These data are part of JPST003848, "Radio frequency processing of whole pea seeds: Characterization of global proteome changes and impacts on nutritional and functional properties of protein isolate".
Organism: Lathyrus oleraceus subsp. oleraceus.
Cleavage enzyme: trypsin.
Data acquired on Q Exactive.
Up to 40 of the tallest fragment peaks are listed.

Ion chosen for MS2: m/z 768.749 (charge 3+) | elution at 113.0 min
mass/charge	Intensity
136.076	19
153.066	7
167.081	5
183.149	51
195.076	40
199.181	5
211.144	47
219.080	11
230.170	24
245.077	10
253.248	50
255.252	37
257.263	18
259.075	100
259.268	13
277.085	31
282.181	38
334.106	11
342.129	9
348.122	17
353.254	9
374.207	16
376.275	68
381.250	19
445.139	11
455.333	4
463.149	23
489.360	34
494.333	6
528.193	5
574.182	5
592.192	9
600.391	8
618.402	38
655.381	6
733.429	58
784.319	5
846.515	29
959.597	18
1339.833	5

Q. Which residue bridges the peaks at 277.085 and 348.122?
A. Observed difference: 71.037. Matching residue: alanine (A). Residue mass: 71.037.

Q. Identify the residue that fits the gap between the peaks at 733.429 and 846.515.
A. Difference 113.086, in line with leucine or isoleucine (L/I) (residue mass 113.084).

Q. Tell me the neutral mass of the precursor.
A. With 1.00728 as the proton mass, (m/z − 1.00728) × 3 = 2303.225 Da.

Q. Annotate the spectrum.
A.
376.275	y1
489.360	y2
618.402	y3
733.429	y4
846.515	y5
959.597	y6
1339.833	y10
277.085	b2
348.122	b3
463.149	b4
592.192	b5
600.391	y3-H2O
259.075	b2-H2O
445.139	b4-H2O
528.193	b5-CH4SO
574.182	b5-H2O
784.319	b7-H2O
183.149	internal-PL-CO
211.144	internal-PL
219.080	internal-M[Oxidation]A
245.077	internal-DE
282.181	internal-PIA
334.106	internal-M[Oxidation]AD
342.129	internal-DEP
374.207	internal-PLY
381.250	internal-PIAV
494.333	internal-PIAVL
655.381	internal-PLYPIA
136.076	imm. Y
230.170	cleaved tag

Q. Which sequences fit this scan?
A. [Acetyl]-SM[Oxidation]ADEPLYPIAVLIDELK[TMT6plex] (high, 99%)